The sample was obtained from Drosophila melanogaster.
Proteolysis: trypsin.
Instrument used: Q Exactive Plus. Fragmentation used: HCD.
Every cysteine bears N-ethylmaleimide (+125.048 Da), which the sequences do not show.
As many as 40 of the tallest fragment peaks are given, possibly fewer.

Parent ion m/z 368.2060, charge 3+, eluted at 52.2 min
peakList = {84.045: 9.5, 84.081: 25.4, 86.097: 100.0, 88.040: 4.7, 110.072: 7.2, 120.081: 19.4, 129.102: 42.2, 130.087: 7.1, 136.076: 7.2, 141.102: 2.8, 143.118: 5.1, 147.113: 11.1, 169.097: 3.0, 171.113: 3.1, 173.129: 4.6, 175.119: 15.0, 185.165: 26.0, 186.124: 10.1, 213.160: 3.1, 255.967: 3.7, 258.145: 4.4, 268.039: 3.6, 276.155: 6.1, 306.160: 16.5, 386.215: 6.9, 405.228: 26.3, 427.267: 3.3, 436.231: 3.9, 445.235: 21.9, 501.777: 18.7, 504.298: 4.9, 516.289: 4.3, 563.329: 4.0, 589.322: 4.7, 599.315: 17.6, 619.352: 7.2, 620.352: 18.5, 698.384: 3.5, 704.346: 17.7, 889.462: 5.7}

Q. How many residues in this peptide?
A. The peptide is 11 residues long.

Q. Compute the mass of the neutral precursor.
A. Subtract 1.00728 from the m/z and multiply the result by 3: 1101.596 Da.

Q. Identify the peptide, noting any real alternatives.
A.
* KVGAAGDVVMR - near certain

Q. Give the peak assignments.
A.
ion	m/z
y1	175.119
y2	306.160
y3	405.228
y4	504.298
b5	427.267
b7	599.315
b8	698.384
immonium K-NH3	84.081
immonium D	88.040

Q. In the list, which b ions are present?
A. b5, b7 and b8.

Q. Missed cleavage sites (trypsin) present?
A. The number of missed sites is 1: after K1.

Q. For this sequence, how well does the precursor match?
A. Theory gives m/z 368.2061; the error is then -0.3 ppm.